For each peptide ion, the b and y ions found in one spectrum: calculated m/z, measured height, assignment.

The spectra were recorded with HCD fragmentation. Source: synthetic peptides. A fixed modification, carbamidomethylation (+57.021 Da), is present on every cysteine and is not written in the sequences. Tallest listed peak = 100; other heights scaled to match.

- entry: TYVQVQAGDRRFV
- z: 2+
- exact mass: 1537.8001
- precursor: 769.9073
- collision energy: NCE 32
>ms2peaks
265.118	74.0 b2
364.187	25.0 b3
410.725	2.0 y7^2+
421.256	12.0 y3
474.754	3.0 y8^2+
492.245	25.0 b4
524.288	5.0 y9^2+
577.357	100.0 y4
588.318	12.0 y10^2+
591.314	17.0 b5
637.834	38.0 b11^2+
692.384	2.0 y5
711.368	8.0 b12^2+
719.372	11.0 b6
749.405	5.0 y6
790.409	5.0 b7
820.442	3.0 y7
948.501	4.0 y8
962.458	12.0 b9
1047.569	3.0 y9
1118.559	3.0 b10
1175.628	4.0 y10

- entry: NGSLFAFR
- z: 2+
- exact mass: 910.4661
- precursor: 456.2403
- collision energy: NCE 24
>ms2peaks
172.072	30.0 b2
175.119	6.0 y1
259.104	20.0 b3
270.650	4.0 y4^2+
322.187	13.0 y2
327.192	5.0 y5^2+
372.188	2.0 b4
393.224	44.0 y3
540.293	100.0 y4
653.377	64.0 y5
740.409	35.0 y6
797.430	21.0 y7

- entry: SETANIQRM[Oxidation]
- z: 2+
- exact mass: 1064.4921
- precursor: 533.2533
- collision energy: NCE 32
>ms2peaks
166.053	100.0 y1
217.082	63.0 b2
318.130	19.0 b3
322.154	25.0 y2
450.213	68.0 y3
563.297	34.0 y4
677.340	62.0 y5
748.377	38.0 y6
849.425	34.0 y7
900.453	10.0 b8

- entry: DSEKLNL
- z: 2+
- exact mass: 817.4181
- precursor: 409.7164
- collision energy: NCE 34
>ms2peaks
132.102	100.0 y1
203.066	56.0 b2
246.145	27.0 y2
287.148	7.0 b5^2+
332.109	15.0 b3
352.203	2.0 y6^2+
359.229	13.0 y3
460.204	25.0 b4
487.324	48.0 y4
573.288	90.0 b5
616.366	47.0 y5
687.331	33.0 b6
703.398	8.0 y6

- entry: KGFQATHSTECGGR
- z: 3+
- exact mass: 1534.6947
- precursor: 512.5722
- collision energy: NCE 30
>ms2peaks
175.119	4.0 y1
186.124	4.0 b2
225.100	3.0 y4^2+
289.162	8.0 y3
333.192	2.0 b3
383.661	1.0 y7^2+
385.701	28.0 b7^2+
429.217	17.0 b8^2+
449.193	26.0 y4
452.191	22.0 y8^2+
461.251	1.0 b4
479.741	2.0 b9^2+
502.714	7.0 y9^2+
532.288	5.0 b5
538.233	13.0 y10^2+
544.262	5.0 b10^2+
578.235	27.0 y5
602.262	9.0 y11^2+
624.277	3.0 b11^2+
633.336	20.0 b6
675.796	19.0 y12^2+
679.283	46.0 y6
681.299	3.0 b13^2+
704.307	100.0 y13^2+
766.315	74.0 y7
770.394	8.0 b7
903.374	15.0 y8
1004.421	8.0 y9
1075.458	7.0 y10